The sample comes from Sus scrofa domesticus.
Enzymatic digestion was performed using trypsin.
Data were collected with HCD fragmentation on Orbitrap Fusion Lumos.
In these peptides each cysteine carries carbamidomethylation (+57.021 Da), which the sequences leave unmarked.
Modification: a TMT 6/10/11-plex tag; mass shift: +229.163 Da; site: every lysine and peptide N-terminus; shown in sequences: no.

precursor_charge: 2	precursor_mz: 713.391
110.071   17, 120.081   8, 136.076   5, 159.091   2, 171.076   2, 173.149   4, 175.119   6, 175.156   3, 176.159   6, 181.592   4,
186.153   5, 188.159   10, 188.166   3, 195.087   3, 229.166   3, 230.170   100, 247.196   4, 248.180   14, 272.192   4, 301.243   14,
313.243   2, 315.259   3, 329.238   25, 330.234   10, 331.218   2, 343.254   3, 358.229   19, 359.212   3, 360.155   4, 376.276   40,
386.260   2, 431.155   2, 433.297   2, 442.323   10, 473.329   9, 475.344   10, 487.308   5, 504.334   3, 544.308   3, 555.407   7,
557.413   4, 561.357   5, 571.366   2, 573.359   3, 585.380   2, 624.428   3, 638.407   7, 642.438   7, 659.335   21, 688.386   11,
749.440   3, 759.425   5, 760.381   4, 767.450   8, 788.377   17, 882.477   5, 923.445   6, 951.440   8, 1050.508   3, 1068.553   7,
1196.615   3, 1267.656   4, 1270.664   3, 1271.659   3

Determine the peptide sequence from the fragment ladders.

Precursor (2+) at m/z 713.391: neutral mass 1424.767 Da.

y series read C-terminus first; origin at water plus a proton (19.018):
y1 376.276: +357.258 = K(+229.16)
y2 475.344: +99.068 = V
y3 638.407: +163.063 = Y
y4 767.450: +129.043 = E
y5 882.477: +115.027 = D
y6 1068.553: +186.076 = W
Gap from the last y ion to MH+: 357.22 = Q with the terminal +229.16

Reading from the N-terminal end, the b series starts at a proton (1.007):
b1 358.229: +357.222 = Q with the terminal +229.16
b2 544.308: +186.079 = W
b3 659.335: +115.027 = D
b4 788.377: +129.042 = E
b5 951.440: +163.063 = Y
b6 1050.508: +99.068 = V
What remains between the final b ion and the whole peptide (MH+, less water)? 357.26 = K(+229.16)

The matched sequence, QWDEYVK, has a theoretical mass of 1424.771 Da.

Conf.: 0.99
Explained peaks: 376.276 is y1, 475.344 is y2, 638.407 is y3, 767.450 is y4, 882.477 is y5, 1068.553 is y6, 358.229 is b1, 544.308 is b2, 659.335 is b3, 788.377 is b4, 951.440 is b5, 1050.508 is b6, 749.440 is y4-H2O, 330.234 is a1, 760.381 is a4, 923.445 is a5, 431.155 is internal WDE, 136.076 is Imm-Y, 159.091 is Imm-W, 230.170 is tag ion